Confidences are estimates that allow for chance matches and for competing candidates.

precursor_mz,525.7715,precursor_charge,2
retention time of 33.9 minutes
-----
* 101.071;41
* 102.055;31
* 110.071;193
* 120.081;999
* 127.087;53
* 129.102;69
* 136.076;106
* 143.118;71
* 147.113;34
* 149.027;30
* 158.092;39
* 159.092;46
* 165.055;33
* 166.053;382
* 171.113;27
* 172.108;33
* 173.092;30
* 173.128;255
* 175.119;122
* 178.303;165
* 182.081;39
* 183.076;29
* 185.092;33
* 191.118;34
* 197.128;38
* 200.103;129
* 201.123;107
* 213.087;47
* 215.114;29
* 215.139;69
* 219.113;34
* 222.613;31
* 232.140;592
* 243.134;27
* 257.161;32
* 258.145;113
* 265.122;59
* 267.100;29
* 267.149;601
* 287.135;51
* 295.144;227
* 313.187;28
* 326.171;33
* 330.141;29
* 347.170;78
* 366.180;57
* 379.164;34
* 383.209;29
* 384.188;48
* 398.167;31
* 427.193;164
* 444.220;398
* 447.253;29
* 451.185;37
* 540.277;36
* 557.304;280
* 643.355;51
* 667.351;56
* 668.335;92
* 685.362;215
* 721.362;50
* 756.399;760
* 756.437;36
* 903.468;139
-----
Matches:
1. FFAQLPDGR	99%
Calculated monoisotopic mass: 1049.5294 Da
Precursor mass error: -0.9 ppm
Explained intensity: 68%
Cleavages seen: 8 of 8
Measured neutral mass: 1049.528 Da
Fragment assignments:
-----
* 101.071;41 [imm. Q]
* 102.055;31 [none]
* 110.071;193 [none]
* 120.081;999 [imm. F]
* 127.087;53 [none]
* 129.102;69 [none]
* 136.076;106 [none]
* 143.118;71 [none]
* 147.113;34 [none]
* 149.027;30 [none]
* 158.092;39 [y1-NH3]
* 159.092;46 [none]
* 165.055;33 [none]
* 166.053;382 [none]
* 171.113;27 [none]
* 172.108;33 [int. AQ-CO]
* 173.092;30 [none]
* 173.128;255 [none]
* 175.119;122 [y1]
* 178.303;165 [none]
* 182.081;39 [none]
* 183.076;29 [none]
* 185.092;33 [int. PD-CO]
* 191.118;34 [int. FA-CO]
* 197.128;38 [none]
* 200.103;129 [int. AQ]
* 201.123;107 [none]
* 213.087;47 [int. PD]
* 215.114;29 [y2-NH3]
* 215.139;69 [none]
* 219.113;34 [int. FA]
* 222.613;31 [y4^2]
* 232.140;592 [y2]
* 243.134;27 [none]
* 257.161;32 [none]
* 258.145;113 [none]
* 265.122;59 [none]
* 267.100;29 [none]
* 267.149;601 [a2]
* 287.135;51 [none]
* 295.144;227 [b2]
* 313.187;28 [int. AQL]
* 326.171;33 [int. LPD]
* 330.141;29 [y3-NH3]
* 347.170;78 [y3]
* 366.180;57 [b3]
* 379.164;34 [none]
* 383.209;29 [none]
* 384.188;48 [none]
* 398.167;31 [none]
* 427.193;164 [y4-NH3]
* 444.220;398 [y4]
* 447.253;29 [none]
* 451.185;37 [none]
* 540.277;36 [y5-NH3]
* 557.304;280 [y5]
* 643.355;51 [none]
* 667.351;56 [y6-H2O]
* 668.335;92 [y6-NH3]
* 685.362;215 [y6]
* 721.362;50 [none]
* 756.399;760 [y7]
* 756.437;36 [none]
* 903.468;139 [y8]
-----

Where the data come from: Source species: Scylla paramamosain. Gill proteins extracted with 8 M urea and sonication, cleaned up, separated by SDS-PAGE in five fractions, in-gel trypsin digestion, fractions pooled; C18 nanoLC with 194 min gradient on Orbitrap Fusion Lumos, DDA HCD; MaxQuant LFQ. Digestion was done with trypsin. Instrument: Orbitrap Fusion Lumos, HCD.